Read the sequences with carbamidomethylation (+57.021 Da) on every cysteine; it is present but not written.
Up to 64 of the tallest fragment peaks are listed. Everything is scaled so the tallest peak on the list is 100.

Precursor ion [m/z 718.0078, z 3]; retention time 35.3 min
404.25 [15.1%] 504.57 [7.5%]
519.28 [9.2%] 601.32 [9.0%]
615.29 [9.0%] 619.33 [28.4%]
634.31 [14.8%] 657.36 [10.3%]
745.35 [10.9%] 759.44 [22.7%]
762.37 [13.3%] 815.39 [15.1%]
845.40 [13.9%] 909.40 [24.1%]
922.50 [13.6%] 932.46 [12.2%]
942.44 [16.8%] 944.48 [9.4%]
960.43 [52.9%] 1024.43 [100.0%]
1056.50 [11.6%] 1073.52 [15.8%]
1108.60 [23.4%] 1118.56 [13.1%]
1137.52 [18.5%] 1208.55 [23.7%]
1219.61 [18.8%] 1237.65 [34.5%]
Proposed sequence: SIIEESGVEAIDM(ox)QDDGTVK
Conf.: strong
PTMs: oxidation on M13
Formula: C88H146N22O38S
Calculated monoisotopic mass: 2150.9889 Da
Mass error: +5.9 ppm
Matched intensity: 53%
Bond coverage: 8 of 19
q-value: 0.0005
Order taken from the database: S1-E9, G17-K20
Interpreted peaks:
404.25 [15.1%](y4) 504.57 [7.5%](?)
519.28 [9.2%](y5) 601.32 [9.0%](?)
615.29 [9.0%](?) 619.33 [28.4%](?)
634.31 [14.8%](y6) 657.36 [10.3%](?)
745.35 [10.9%](y7-NH3) 759.44 [22.7%](?)
762.37 [13.3%](y7) 815.39 [15.1%](?)
845.40 [13.9%](?) 909.40 [24.1%](y8)
922.50 [13.6%](?) 932.46 [12.2%](?)
942.44 [16.8%](?) 944.48 [9.4%](?)
960.43 [52.9%](y9-CH4SO) 1024.43 [100.0%](y9)
1056.50 [11.6%](?) 1073.52 [15.8%](y10-CH4SO)
1108.60 [23.4%](?) 1118.56 [13.1%](?)
1137.52 [18.5%](y10) 1208.55 [23.7%](y11)
1219.61 [18.8%](?) 1237.65 [34.5%](?)

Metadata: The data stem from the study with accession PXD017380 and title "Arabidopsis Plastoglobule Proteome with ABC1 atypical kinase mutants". The specimen is from Arabidopsis thaliana. The sample: strain: Col-0; time: 2.5 weeks growth; medium: soil, 16 hour photoperiod. Digestion of the proteins employed trypsin. Mass spectrometer: Q Exactive.